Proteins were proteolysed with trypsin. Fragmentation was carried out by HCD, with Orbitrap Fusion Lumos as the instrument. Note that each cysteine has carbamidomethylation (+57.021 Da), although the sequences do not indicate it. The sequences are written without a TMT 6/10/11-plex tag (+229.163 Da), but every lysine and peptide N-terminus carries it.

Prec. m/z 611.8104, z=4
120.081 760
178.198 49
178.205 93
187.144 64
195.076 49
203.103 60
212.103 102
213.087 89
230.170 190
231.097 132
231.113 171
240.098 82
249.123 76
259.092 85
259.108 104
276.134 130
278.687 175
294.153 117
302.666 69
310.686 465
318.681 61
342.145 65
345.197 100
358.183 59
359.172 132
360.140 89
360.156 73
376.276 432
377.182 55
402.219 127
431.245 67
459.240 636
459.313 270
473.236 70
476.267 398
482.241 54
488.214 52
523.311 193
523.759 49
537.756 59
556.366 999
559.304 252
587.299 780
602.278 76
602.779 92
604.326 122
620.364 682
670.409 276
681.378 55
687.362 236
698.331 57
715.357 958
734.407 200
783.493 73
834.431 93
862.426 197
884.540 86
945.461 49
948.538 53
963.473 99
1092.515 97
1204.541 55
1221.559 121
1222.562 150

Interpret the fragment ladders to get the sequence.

The precursor at m/z 611.8104 with charge 4+ has a neutral mass of 2443.212 Da.

y fragments, read from the C-terminus, starting with one water and one proton (19.018):
y1 376.276: +357.258 = K(+229.16)
y2 523.311: +147.035 = M(+15.99)
y3 620.364: +97.053 = P
y4 734.407: +114.043 = N
y6 948.538: +214.131 = a mass that would fit L/I + T
What remains between the final y ion and the whole peptide (MH+)? 1495.68 = a stretch that the mass alone does not identify

The b-ion series, read from the N-terminus, with a start of 1.007 (one proton):
b1 345.197: +344.190 = D with the terminal +229.16
b2 402.219: +57.022 = G
b3 459.240: +57.021 = G
b4 587.299: +128.059 = Q
b5 715.357: +128.058 = Q
b6 862.426: +147.069 = F
b7 963.473: +101.047 = T
b8 1092.515: +129.042 = E
b9 1221.559: +129.044 = E

Joining the ladders at b 1221.559 and y 948.538: 275.13 = a mass that would fit F + Q

Reading, N- to C-terminus: DGGQQFTEE[275.13 Da][214.131 Da]NPM(ox)K (unresolved stretches are given as masses).

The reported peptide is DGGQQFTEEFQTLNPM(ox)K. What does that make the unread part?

Gap 275.13 -> FQ (275.127)
Gap 214.131 -> TL (214.132)
Whole peptide: calculated 2443.210 Da, measured 2443.212.

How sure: 99%
Peak identities: imm F (120.08); int(TE-CO) (203.10); int(NP) (212.10); int(TE-H2O) (213.09); whole tag (230.17); int(TE) (231.10); int(FT-H2O) (231.11); int(FT) (249.12); int(EE) (259.09); int(QF) (276.13); y3-CH4SO++ (278.69); y3++ (310.69); b1+ (345.20); int(QFT-H2O) (359.17); int(TEE) (360.14); y1+ (376.28); int(QFT) (377.18); b2+ (402.22); a3+ (431.25); b3+ (459.24); y2-CH4SO+ (459.31); y2+ (523.31); y3-CH4SO+ (556.37); a4+ (559.30); b4+ (587.30); y3+ (620.36); y4-CH4SO+ (670.41); a5+ (687.36); b5-NH3+ (698.33); b5+ (715.36); y4+ (734.41); y5-CH4SO+ (783.49); a6+ (834.43); b6+ (862.43); y6-CH4SO+ (884.54); b7-H2O+ (945.46); y6+ (948.54); b7+ (963.47); b8+ (1092.52); b9-NH3+ (1204.54); b9+ (1221.56); b9+ isotope (1222.56)